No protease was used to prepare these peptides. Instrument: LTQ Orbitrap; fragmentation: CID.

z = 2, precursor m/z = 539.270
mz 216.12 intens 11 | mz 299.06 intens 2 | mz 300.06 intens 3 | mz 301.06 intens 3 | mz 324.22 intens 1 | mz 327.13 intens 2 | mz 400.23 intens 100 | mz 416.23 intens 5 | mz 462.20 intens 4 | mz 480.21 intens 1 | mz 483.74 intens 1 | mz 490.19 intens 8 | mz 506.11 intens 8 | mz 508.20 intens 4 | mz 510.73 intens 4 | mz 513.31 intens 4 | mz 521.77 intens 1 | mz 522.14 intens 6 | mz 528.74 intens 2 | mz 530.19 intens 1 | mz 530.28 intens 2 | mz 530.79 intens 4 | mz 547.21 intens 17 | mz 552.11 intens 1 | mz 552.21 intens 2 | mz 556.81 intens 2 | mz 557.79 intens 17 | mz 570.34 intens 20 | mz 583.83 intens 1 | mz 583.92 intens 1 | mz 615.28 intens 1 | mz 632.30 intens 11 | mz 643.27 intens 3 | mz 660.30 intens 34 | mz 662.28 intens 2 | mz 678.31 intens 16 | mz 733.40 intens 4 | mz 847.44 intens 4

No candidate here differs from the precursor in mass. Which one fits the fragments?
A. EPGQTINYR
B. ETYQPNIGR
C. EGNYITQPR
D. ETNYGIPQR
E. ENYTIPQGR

Which one? D, ETNYGIPQR.

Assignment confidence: very high
Peak identities: 327.13: b3-H2O | 400.23: y3 | 480.21: a4 | 490.19: b4-H2O | 508.20: b4 | 513.31: y4 | 547.21: b5-H2O | 570.34: y5 | 660.30: b6-H2O | 678.31: b6 | 733.40: y6 | 847.44: y7